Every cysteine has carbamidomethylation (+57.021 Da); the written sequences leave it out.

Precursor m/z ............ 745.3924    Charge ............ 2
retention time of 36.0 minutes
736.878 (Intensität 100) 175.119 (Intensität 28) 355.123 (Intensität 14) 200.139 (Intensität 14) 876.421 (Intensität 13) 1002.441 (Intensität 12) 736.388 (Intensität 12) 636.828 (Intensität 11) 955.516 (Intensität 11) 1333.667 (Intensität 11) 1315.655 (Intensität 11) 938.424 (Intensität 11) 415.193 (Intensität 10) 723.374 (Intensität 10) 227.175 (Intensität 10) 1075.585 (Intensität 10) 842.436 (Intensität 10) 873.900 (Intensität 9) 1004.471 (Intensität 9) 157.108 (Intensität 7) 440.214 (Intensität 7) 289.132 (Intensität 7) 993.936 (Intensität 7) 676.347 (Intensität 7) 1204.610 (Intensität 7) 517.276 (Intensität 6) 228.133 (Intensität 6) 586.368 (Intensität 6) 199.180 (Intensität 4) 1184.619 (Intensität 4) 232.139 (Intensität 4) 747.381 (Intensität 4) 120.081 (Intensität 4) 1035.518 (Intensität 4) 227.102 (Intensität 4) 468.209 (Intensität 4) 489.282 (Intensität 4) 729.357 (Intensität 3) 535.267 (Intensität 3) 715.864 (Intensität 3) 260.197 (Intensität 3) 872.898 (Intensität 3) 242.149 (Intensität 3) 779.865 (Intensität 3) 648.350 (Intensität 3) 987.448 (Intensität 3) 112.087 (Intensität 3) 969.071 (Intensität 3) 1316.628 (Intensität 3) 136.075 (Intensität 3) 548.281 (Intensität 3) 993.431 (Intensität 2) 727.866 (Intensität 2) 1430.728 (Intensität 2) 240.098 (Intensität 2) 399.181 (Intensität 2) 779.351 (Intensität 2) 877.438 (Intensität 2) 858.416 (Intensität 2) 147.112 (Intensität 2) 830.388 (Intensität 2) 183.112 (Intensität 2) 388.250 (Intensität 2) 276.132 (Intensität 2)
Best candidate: REELSNILTQMR [99%]
Molecular formula: C61H108N20O21S | Calculated mass: 1488.7719 Da | Intensity explained: 56% | Backbone bonds with an ion: 7 of 11 | Order taken from the database: L4-N6, T9-Q10
Fragment matches:
y1+ 175.12
y4+ 535.27
y5+ 648.35
y9+ 1075.59
y11+ 1333.67
b3+ 415.19
b6+ 729.36
b7+ 842.44
b8+ 955.52
b10+ 1184.62
b11+ 1315.66
y1-H2O+ 157.11
y2-NH3+ 289.13
y11-NH3+ 1316.63
precursor-H2O++ 736.39
precursor-NH3++ 736.88
internal IL-CO 199.18
internal NI-CO 200.14
internal IL 227.18
internal NI 228.13
R-NH3 immonium 112.09

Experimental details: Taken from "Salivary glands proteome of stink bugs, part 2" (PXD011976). Taxon: Nezara viridula. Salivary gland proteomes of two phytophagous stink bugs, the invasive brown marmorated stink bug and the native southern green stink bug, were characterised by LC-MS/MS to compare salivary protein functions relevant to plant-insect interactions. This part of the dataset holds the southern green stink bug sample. Sample conditions: material: salivary glands; sex and stage: mature female; extract: soluble protein extract, trypsin digest. Peptides were produced with trypsin as the protease. The measurements were made on Q Exactive Plus.